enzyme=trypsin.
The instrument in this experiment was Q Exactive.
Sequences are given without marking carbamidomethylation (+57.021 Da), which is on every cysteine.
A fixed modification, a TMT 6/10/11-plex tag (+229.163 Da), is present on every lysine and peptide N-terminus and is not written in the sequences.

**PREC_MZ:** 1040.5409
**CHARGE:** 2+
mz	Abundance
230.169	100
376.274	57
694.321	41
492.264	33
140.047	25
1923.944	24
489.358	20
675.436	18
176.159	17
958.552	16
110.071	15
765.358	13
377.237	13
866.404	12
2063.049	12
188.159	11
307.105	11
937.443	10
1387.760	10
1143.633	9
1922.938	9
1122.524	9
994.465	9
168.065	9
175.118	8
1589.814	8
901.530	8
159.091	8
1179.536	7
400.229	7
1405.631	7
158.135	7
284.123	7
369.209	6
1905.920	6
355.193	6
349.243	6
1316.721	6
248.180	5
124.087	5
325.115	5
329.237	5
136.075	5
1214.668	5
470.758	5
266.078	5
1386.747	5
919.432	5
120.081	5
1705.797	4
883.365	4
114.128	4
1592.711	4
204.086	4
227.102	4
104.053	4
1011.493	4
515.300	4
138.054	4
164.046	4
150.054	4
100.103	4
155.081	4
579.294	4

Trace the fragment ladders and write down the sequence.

Precursor m/z = 1040.5409, charge = 2+, neutral mass = 2079.067 Da.

y series | from C-terminus | start H2O + H+ (19.018):
y1 376.274: +357.256 = K(+229.16)
y2 489.358: +113.084 = L/I
y3 675.436: +186.078 = W
y5 901.530: +226.094 = perhaps E + P (order unknown)
y6 958.552: +57.022 = G
y8 1143.633: +185.081 = perhaps A + N, or G + Q (order unknown)
y9 1214.668: +71.035 = A
y11 1386.747: +172.079 = perhaps A + T (order unknown)
From the last y ion to the intact peptide (MH+): 693.33 = an open gap

In the b series, reading runs from the N-terminus and begins at a proton (1.007):
b1 377.237: +376.230 = F with the terminal +229.16
b2 492.264: +115.027 = D
b3 579.294: +87.030 = S
b4 694.321: +115.027 = D
b5 765.358: +71.037 = A
b6 866.404: +101.046 = T
b7 937.443: +71.039 = A
b8 994.465: +57.022 = G
b9 1122.524: +128.059 = Q
b10 1179.536: +57.012 = G
b12 1405.631: +226.095 = perhaps E + P (order unknown)
MH+ minus water minus the last b ion: 656.43 = an open gap

From these steps alone: FDSDATAGQG{226.095}WLK. L = Leu or Ile.

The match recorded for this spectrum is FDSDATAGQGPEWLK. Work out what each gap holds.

PE accounts for the 226.095 gap (calc. 226.095).
Calculated mass 2079.068 Da; observed 2079.067 Da.

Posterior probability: 0.99
Marked peaks: 120.081 = immonium F, 155.081 = int. GP, 159.091 = immonium W, 227.102 = int. PE, 230.169 = intact tag, 284.123 = int. GPE, 349.243 = a1, 376.274 = y1, 377.237 = b1, 489.358 = y2, 492.264 = b2, 579.294 = b3, 675.436 = y3, 694.321 = b4, 765.358 = b5, 866.404 = b6, 901.530 = y5, 919.432 = b7-H2O, 937.443 = b7, 958.552 = y6, 994.465 = b8, 1122.524 = b9, 1143.633 = y8, 1179.536 = b10, 1214.668 = y9, 1386.747 = y11, 1405.631 = b12